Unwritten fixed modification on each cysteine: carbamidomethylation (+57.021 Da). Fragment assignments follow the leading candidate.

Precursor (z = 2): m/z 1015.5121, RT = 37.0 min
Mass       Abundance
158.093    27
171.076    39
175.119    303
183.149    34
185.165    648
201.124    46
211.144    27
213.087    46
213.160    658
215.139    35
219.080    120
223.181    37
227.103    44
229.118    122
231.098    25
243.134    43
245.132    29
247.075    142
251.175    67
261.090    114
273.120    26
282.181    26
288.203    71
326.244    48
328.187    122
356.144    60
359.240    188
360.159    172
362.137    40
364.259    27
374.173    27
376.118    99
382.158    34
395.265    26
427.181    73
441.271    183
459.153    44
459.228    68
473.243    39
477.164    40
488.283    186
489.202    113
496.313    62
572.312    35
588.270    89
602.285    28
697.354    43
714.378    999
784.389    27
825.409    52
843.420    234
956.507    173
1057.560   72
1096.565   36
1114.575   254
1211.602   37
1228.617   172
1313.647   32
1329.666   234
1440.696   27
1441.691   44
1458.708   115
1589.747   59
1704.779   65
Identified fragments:
- y1 +R, 175.119
- y2 +I, 288.203
- y3 +A, 359.240
- y4 +E, 488.283
- y6 +PE, 714.378
- y7 +E, 843.420
- y8 +L, 956.507
- y9 +T, 1057.560
- y10 +G, 1114.575
- y11 +N, 1228.617
- y12 +T, 1329.666
- y13 +E, 1458.708
- y14 +M, 1589.747
- y15 +D, 1704.779
- b2 +LV, 213.160
- b3 +I, 326.244
- b4 +D, 441.271
- b5 +M, 572.312
- y1-NH3, 158.093
- y6-NH3, 697.354
- y7-H2O, 825.409
- y10-H2O, 1096.565
- y11-NH3, 1211.602
- y13-H2O, 1440.696
- y13-NH3, 1441.691
- b7-H2O, 784.389
- a2, 185.165
- int ID-CO, 201.124
- int ET-H2O, 213.087
- int TL, 215.139
- int DM-CO, 219.080
- int EP, 227.103
- int ID, 229.118
- int ET, 231.098
- int LE, 243.134
- int DM, 247.075
- int ME, 261.090
- int TNG, 273.120
- int VID, 328.187
- int EPE, 356.144
- int IDM, 360.159
- int MET, 362.137
- int DME, 376.118
- int PEEA, 427.181
- int VIDM, 459.228
- int DMET, 477.164
- int IDME, 489.202
Proposed peptide: LVIDMETNGTLEPEEAIR
Est. probability: 99%
Formula: C86H144N22O32S
Error: +2.9 ppm
Bonds covered: 15 of 17
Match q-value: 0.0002
Measured neutral mass: 2029.010 Da

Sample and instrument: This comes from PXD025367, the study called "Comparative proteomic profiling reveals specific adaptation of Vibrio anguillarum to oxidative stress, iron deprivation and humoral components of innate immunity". Taxonomy: Vibrio anguillarum. Proteolysis was carried out with trypsin. Instrument: Q Exactive; fragmentation: HCD.